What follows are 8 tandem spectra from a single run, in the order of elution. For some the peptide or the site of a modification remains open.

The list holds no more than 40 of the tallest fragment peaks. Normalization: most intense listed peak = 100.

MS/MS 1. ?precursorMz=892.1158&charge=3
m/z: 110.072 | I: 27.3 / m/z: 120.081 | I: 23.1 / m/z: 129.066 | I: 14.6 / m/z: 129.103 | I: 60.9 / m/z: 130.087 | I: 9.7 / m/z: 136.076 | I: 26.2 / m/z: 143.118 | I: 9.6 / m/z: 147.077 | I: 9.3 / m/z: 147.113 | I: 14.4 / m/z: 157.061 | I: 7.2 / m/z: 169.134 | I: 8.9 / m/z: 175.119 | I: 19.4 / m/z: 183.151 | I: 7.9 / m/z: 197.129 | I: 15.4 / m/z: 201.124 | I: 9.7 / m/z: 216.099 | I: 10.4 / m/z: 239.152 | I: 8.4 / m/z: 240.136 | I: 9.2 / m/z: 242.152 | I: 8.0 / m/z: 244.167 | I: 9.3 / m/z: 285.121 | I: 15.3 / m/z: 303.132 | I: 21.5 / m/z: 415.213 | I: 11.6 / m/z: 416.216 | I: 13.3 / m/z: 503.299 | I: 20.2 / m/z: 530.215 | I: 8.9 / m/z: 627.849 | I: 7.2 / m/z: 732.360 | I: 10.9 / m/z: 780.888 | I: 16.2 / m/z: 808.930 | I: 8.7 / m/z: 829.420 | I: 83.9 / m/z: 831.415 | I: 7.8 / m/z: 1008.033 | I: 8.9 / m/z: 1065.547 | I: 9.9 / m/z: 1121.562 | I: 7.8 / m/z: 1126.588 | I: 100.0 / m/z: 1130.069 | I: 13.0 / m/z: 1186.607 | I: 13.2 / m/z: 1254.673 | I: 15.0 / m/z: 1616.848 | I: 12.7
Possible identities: {"SSQLEDGDIISFQKPSIPGGDTQVR": 0.90}
Modifications: none
Elemental formula: C114H184N32O42
Precursor error: +0.4 ppm
Backbone bonds with an ion: 11 of 24
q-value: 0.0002
Assignments: 120.081 imm F | 147.077 a2 | 157.061 b2-18 | 175.119 y1 | 201.124 int. IS | 216.099 int. SQ | 242.152 int. QL | 285.121 b3-18 | 303.132 b3 | 415.213 y8(2+) | 416.216 b4 | 503.299 y4 | 627.849 y12(2+) | 732.360 y7 | 808.930 y15(2+) | 829.420 y8 | 1008.033 y19(2+) | 1065.547 y20(2+) | 1121.562 y21-17(2+) | 1126.588 y11 | 1130.069 y21(2+) | 1186.607 y22(2+) | 1254.673 y12 | 1616.848 y15

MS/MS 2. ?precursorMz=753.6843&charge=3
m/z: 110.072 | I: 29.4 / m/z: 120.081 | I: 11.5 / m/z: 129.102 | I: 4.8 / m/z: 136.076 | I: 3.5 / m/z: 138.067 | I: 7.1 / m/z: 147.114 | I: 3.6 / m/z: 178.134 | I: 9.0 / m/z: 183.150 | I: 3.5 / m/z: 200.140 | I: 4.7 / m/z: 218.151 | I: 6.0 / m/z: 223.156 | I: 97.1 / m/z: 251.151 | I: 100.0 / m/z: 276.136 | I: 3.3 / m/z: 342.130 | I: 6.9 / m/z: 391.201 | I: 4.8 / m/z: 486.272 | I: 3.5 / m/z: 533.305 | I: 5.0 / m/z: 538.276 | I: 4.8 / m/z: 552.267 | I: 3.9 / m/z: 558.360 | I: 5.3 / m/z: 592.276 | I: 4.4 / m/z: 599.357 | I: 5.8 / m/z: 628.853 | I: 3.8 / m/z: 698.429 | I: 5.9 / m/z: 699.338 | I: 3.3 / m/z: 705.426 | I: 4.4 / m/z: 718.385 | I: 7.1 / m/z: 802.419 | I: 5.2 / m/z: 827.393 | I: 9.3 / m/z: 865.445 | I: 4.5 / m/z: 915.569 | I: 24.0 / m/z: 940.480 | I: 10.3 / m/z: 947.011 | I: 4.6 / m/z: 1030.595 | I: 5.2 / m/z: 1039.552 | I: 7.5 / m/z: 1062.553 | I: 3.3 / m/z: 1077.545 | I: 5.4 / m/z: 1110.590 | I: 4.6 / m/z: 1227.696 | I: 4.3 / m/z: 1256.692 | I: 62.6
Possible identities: {"NLYIMEDAEEGEFGQGTVTR": 0.60}
Assignments: 120.081 imm F | 136.076 imm Y | 200.140 a2 | 391.201 b3 | 486.272 b4-18 | 533.305 y5 | 718.385 y7 | 865.445 y8
Likely co-fragmented peptide: HLPEDPLFQLVAK (2+), giving 147.114 y1 | 218.151 y2 | 251.151 b2 | 558.360 y5 | 592.276 b5 | 705.426 y6 | 915.569 y8 | 1030.595 y9 | 1256.692 y11

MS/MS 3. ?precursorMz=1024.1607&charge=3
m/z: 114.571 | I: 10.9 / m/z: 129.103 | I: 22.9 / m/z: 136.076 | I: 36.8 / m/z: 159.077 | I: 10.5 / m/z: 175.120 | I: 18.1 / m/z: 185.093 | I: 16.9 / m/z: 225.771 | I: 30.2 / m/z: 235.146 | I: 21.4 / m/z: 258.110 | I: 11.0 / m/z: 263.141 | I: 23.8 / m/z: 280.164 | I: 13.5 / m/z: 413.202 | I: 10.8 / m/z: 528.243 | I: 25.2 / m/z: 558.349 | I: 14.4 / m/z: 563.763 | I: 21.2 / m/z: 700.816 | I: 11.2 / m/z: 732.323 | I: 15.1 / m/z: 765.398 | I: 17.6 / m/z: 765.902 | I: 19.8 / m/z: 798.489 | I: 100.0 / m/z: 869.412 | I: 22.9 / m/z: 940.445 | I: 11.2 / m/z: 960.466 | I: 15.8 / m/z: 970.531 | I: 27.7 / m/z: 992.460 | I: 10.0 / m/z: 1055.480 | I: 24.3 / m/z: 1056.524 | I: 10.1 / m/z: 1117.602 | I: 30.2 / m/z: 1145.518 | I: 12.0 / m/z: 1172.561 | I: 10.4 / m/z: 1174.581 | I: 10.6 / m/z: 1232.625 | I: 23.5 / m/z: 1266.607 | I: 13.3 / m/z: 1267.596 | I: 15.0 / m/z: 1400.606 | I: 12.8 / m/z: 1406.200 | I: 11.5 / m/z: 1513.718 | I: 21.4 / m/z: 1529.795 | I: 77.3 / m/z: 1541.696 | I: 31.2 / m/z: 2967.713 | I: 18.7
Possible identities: {"SPRPDSSAAADASADAAPSLDFGDPASLAALR": 0.90}
Modifications: none
Elemental formula: C129H204N38O49
Precursor error: -1.2 ppm
Backbone bonds with an ion: 12 of 31
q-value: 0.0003
Assignments: 159.077 int. SA | 175.120 y1 | 185.093 b2 | 258.110 int. AAD | 413.202 int. PSLD | 528.243 b11(2+) | 563.763 b12(2+) | 765.398 y15(2+) | 765.902 y15(2+) iso1 | 798.489 y8 | 869.412 b9 | 940.445 b10 | 970.531 y10 | 1055.480 b11 | 1117.602 y11 | 1172.561 y25(2+) | 1232.625 y12 | 1529.795 y15 | 1541.696 b17

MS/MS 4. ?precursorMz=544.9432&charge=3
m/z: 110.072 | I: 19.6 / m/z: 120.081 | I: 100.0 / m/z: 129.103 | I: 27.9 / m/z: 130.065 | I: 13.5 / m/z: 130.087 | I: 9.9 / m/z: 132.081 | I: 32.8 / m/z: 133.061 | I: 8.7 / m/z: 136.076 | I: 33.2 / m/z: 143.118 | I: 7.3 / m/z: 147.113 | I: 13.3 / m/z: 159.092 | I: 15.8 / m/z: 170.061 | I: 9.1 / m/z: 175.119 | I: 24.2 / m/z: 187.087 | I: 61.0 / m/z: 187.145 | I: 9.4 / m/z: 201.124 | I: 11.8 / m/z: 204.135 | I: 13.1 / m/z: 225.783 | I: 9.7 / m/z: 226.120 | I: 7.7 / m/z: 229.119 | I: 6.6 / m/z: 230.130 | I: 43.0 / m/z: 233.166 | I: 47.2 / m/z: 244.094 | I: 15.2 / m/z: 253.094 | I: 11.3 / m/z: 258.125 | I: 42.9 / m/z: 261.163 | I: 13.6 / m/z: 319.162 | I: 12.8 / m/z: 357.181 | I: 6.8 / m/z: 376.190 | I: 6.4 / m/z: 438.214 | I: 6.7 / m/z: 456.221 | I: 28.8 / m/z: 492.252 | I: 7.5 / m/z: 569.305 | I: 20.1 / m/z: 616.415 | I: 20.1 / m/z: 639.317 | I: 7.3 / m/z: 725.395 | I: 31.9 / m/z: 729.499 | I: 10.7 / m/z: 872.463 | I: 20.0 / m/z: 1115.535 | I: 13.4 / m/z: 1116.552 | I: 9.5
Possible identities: {"AWFLDQFGVLHDGK": 0.99}
Modifications: none
Elemental formula: C78H109N19O20
Precursor error: -1.1 ppm
Backbone bonds with an ion: 8 of 13
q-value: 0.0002
Assignments: 110.072 imm H | 120.081 imm F | 129.103 y1-18 | 130.087 y1-17 | 147.113 y1 | 159.092 imm W | 201.124 int. LD-28 | 204.135 y2 | 229.119 int. LD | 230.130 a2 | 233.166 int. FL-28 | 244.094 int. DQ | 253.094 int. HD | 258.125 b2 | 261.163 int. FL | 319.162 y3 | 376.190 int. FLD | 438.214 y4-18 | 456.221 y4 | 492.252 y9-17(2+) | 569.305 y5 | 725.395 y7 | 872.463 y8

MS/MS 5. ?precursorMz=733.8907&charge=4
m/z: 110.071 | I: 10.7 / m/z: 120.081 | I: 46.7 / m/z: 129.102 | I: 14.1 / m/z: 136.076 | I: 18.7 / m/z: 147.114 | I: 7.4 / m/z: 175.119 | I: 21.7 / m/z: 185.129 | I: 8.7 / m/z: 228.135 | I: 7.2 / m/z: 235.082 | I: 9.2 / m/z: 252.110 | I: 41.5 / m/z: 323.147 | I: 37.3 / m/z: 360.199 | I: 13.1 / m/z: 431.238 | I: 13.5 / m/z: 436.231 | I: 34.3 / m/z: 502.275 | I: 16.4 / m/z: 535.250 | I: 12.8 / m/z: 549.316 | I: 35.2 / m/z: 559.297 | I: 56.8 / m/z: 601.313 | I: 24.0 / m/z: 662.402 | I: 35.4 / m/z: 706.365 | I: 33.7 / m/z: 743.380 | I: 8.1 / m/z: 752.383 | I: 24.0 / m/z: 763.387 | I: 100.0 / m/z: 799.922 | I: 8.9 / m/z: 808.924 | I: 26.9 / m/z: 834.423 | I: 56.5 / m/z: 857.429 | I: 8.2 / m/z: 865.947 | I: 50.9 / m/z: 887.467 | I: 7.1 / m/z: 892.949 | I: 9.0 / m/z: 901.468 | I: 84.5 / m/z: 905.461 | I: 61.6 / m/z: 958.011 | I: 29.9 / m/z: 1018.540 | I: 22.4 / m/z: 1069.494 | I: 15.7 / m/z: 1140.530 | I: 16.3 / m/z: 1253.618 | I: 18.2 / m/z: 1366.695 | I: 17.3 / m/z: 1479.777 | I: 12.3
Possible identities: {"NHAIILPDADRDATLNALIAAGFGAAGQR": 0.99}
Modifications: none
Elemental formula: C127H206N40O40
Precursor error: +0.7 ppm
Backbone bonds with an ion: 19 of 28
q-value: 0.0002
Assignments: 110.071 imm H | 120.081 imm F | 175.119 y1 | 185.129 int. AI | 228.135 int. LN | 235.082 b2-17 | 252.110 b2 | 323.147 b3 | 360.199 y3 | 431.238 y4 | 436.231 b4 | 502.275 y5 | 549.316 b5 | 559.297 y6 | 601.313 b17(3+) | 662.402 b6 | 706.365 y7 | 743.380 b14-18(2+) | 752.383 b14(2+) | 763.387 y8 | 799.922 b15-18(2+) | 808.924 b15(2+) | 834.423 y9 | 857.429 b16-17(2+) | 865.947 b16(2+) | 892.949 b17-17(2+) | 901.468 b17(2+) | 905.461 y10 | 958.011 b18(2+) | 1018.540 y11

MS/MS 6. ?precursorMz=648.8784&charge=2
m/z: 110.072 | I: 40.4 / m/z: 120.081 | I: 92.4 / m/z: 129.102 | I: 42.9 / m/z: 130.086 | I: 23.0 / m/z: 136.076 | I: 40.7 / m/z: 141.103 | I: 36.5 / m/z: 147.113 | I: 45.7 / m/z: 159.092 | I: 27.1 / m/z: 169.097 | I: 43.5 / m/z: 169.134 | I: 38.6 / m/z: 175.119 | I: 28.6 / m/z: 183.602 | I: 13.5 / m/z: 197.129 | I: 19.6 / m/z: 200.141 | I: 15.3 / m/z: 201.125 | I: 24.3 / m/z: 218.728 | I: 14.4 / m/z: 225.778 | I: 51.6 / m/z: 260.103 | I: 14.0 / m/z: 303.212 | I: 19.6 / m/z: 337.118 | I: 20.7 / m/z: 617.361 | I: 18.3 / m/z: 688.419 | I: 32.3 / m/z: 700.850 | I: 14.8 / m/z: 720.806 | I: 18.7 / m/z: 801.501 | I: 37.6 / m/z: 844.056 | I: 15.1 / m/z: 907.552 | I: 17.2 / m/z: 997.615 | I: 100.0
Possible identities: {"APMPVLAVVFPR": 0.90}
Modifications: none
Elemental formula: C62H101N15O13S
Precursor error: -0.1 ppm
Backbone bonds with an ion: 5 of 11
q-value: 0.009
Assignments: 120.081 imm F | 141.103 a2 | 169.097 b2 | 169.134 int. PV-28 | 175.119 y1 | 197.129 int. PV | 688.419 y6 | 801.501 y7 | 997.615 y9

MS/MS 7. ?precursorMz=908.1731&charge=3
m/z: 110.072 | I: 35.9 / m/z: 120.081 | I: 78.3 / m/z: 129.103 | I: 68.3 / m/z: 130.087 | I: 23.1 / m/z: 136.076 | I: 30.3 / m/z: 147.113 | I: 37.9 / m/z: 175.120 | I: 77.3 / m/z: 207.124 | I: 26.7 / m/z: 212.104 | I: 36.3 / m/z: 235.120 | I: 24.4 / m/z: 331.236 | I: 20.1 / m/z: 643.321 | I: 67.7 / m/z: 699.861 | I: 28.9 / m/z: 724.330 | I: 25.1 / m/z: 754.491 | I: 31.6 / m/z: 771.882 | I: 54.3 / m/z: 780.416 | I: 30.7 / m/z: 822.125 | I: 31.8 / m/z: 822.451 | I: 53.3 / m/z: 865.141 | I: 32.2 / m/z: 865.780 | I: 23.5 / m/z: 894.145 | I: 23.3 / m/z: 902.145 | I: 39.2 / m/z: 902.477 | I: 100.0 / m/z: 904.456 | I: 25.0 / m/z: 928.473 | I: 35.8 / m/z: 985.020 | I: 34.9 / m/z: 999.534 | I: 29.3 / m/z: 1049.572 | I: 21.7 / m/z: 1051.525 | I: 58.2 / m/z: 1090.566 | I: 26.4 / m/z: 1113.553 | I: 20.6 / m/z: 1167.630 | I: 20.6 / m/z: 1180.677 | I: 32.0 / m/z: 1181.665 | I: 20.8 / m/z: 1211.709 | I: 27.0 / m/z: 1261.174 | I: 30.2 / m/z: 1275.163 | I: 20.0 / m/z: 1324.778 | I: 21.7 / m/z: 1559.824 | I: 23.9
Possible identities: {"KAGEQFGSVFPHLITQDLPNLVAIK": 0.90}
Modifications: none
Elemental formula: C126H200N32O35
Precursor error: +4.4 ppm
Backbone bonds with an ion: 10 of 24
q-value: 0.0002
Assignments: 110.072 imm H | 120.081 b3-18(2+) | 129.103 y1-18 | 130.087 y1-17 | 147.113 y1 | 207.124 int. PH-28 | 212.104 int. PN | 235.120 int. PH | 331.236 y3 | 643.321 b12(2+) | 699.861 b13(2+) | 754.491 y7 | 904.456 b9 | 928.473 b17(2+) | 985.020 b18(2+) | 1051.525 b10 | 1090.566 b20(2+) | 1211.709 y11 | 1324.778 y12

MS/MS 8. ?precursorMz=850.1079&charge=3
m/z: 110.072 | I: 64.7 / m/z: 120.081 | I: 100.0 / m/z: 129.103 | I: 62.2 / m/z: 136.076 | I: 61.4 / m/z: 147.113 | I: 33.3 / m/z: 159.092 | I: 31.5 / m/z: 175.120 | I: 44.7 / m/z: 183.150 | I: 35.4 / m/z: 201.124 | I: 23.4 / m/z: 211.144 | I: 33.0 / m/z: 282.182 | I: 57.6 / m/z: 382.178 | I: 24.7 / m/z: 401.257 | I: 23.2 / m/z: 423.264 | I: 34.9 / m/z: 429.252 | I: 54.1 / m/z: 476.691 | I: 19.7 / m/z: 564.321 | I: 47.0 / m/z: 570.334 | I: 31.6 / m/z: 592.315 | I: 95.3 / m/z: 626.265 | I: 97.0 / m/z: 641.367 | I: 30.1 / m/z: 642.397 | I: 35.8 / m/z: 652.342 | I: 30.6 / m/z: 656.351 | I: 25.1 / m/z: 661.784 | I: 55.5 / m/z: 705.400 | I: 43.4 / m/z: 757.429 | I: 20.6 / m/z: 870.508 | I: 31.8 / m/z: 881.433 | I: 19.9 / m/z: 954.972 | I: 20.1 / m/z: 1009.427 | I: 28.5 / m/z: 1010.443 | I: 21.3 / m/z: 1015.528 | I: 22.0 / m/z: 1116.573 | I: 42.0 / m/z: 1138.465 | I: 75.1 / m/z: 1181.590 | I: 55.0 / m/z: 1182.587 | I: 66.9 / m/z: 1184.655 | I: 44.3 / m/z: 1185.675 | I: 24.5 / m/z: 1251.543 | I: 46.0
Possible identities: {"RTDEFSSADEIINSLLDLRPEK": 0.90}
Modifications: none
Elemental formula: C109H178N30O40
Precursor error: +7.9 ppm
Backbone bonds with an ion: 8 of 21
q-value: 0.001
Assignments: 120.081 imm F | 129.103 y1-18 | 147.113 y1 | 642.397 y5 | 757.429 y6 | 870.508 y7 | 1009.427 b9 | 1015.528 y18-17(2+) | 1138.465 b10 | 1184.655 y10 | 1251.543 b11

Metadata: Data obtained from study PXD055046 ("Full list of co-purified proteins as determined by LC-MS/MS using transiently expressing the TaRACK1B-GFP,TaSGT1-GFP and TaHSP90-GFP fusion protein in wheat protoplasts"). Sample source (organism): Triticum aestivum. GFP-tagged wheat proteins TaRACK1B, TaSGT1 and TaHSP90 were transiently expressed in wheat protoplasts and immunoprecipitated to identify their co-purifying interacting proteins by LC-MS/MS. Each run holds the pull-down of one bait protein. Experimental condition: material: protoplasts; genotype: transient expression of TaSGT1-GFP; treatment: bait TaSGT1-GFP; time: 16 h after transfection; extract: immunoprecipitation eluate. Protein digestion was performed with trypsin. The experiment used HCD for fragmentation.